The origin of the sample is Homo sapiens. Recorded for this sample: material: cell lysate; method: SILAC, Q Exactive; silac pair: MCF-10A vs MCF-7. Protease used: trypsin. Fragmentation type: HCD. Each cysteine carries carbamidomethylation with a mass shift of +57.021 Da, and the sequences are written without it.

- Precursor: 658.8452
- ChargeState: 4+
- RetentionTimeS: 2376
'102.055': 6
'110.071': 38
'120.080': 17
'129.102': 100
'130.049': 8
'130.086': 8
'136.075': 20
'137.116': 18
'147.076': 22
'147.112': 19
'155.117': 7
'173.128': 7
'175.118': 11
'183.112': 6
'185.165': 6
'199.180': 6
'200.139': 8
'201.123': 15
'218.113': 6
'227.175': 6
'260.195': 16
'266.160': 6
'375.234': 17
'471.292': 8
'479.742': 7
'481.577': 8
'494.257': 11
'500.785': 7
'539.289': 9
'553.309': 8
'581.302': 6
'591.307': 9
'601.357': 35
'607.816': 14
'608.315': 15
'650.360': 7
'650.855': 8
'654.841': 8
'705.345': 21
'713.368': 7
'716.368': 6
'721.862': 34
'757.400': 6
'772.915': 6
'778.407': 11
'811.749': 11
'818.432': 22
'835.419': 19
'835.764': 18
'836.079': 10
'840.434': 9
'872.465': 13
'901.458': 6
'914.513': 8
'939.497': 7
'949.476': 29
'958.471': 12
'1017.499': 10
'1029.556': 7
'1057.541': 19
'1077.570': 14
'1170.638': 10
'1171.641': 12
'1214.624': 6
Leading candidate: KAASLKSNYNLPMHKMINTDLSR 99%
PTMs: none | Chemical formula: C113H190N34O34S2 | Monoisotopic mass: 2631.3625 Da | Matched intensity: 39% | Cleavages seen: 14 of 22 | From protein: Large ribosomal subunit protein uL4 (RPL4, P36578) | Species: Homo sapiens
Matched peaks: 175.118 = y1 | 375.234 = y3 | 591.307 = y5 | 705.345 = y6 | 818.432 = y7 | 949.476 = y8 | 1214.624 = y10 | 607.816 = y10(2+) | 721.862 = y12(2+) | 481.577 = y12(3+) | 835.419 = y14(2+) | 1017.499 = y17(2+) | 811.749 = y21(3+) | 200.139 = b2 | 471.292 = b5 | 1077.570 = b10 | 539.289 = b10(2+) | 778.407 = b14(2+) | 183.112 = b2-NH3 | 110.071 = Imm-H | 136.075 = Imm-Y | 608.315 = y10(2+)+i